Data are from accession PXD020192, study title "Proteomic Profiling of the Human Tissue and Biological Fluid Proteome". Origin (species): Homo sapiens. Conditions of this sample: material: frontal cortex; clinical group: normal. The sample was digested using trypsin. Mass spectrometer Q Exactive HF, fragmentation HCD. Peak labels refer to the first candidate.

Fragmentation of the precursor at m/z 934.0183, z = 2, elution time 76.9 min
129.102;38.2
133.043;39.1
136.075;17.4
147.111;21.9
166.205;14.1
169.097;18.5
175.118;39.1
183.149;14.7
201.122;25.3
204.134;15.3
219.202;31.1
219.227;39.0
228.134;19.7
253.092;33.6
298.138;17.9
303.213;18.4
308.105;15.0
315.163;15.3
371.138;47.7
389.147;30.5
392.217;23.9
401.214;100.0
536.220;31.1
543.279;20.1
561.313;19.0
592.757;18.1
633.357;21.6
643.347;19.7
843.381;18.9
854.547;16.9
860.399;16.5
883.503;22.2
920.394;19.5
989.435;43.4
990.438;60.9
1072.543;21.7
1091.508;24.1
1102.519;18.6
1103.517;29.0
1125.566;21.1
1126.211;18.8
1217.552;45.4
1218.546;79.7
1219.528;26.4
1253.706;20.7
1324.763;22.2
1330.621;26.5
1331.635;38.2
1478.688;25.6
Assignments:
y(1): 147.111
y(2): 204.134
y(4): 392.217
y(6): 633.357
y(8): 883.503
y(12): 1253.706
y(13): 1324.763
b(3): 315.163
b(5): 543.279
y(1)-H2O: 129.102
b(2)-NH3: 169.097
b(3)-NH3: 298.138
Likeliest peptide: GKEEVASALVHILQSTGK
P(correct): 90%
Modifications: none
Elemental formula: C81H139N23O27
Mass error: +0.5 ppm
Species: Homo sapiens
Another precursor seems to contribute: EVC(cam)FIDIAC(cam)DEIPER, 2+, precursor 933.42. Ions: y(1) 175.118, b(3) 389.147, y(3) 401.214, b(4) 536.220, y(8) 989.435, y(9) 1102.519, y(10) 1217.552